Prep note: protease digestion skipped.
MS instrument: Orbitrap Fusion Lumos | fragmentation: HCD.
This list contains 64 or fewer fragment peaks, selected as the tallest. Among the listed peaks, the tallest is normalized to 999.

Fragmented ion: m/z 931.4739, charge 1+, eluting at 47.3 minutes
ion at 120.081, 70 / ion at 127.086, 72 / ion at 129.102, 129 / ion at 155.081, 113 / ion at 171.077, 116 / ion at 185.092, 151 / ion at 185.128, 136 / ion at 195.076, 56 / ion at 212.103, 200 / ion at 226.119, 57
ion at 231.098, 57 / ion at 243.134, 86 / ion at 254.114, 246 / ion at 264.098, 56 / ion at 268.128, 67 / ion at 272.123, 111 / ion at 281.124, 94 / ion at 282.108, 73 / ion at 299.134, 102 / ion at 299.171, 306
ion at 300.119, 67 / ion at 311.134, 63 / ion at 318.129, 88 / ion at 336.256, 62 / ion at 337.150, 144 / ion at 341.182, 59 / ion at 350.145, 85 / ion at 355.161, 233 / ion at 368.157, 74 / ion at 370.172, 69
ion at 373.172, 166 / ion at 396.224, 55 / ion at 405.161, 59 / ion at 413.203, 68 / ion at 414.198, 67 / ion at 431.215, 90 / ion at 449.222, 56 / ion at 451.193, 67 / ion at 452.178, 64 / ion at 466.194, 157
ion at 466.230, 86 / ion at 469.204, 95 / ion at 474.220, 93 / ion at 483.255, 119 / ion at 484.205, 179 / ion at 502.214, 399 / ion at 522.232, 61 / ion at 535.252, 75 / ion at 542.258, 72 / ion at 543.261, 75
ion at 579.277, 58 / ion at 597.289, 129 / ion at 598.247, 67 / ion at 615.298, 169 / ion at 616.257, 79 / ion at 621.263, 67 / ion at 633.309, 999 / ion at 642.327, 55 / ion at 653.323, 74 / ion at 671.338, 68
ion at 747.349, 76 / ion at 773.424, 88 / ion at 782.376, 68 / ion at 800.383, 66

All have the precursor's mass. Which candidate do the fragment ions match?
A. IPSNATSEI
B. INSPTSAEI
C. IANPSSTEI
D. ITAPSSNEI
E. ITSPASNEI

C, sequence IANPSSTEI. A count of matched b and y ions gives 4 for A, 2 for B, 9 for C, 2 for D and 2 for E.

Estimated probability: 0.99
What each peak is: 633.309: y6 | 502.214: internal PSSTE | 299.171: b3 | 254.114: internal PSS-H2O | 615.298: y6-H2O | 373.172: internal PSST | 185.128: b2 | 483.255: b5 | 272.123: internal PSS | 299.134: internal NPS | 281.124: internal NPS-H2O | 431.215: y4-H2O | 318.129: internal STE | 243.134: y2-H2O | 466.230: b5-NH3 | 747.349: y7 | 653.323: b7-H2O | 370.172: internal ANPS | 782.376: b8-H2O | 671.338: b7 | 300.119: internal STE-H2O | 800.383: b8 | 405.161: internal SSTE | 449.222: y4 | 396.224: b4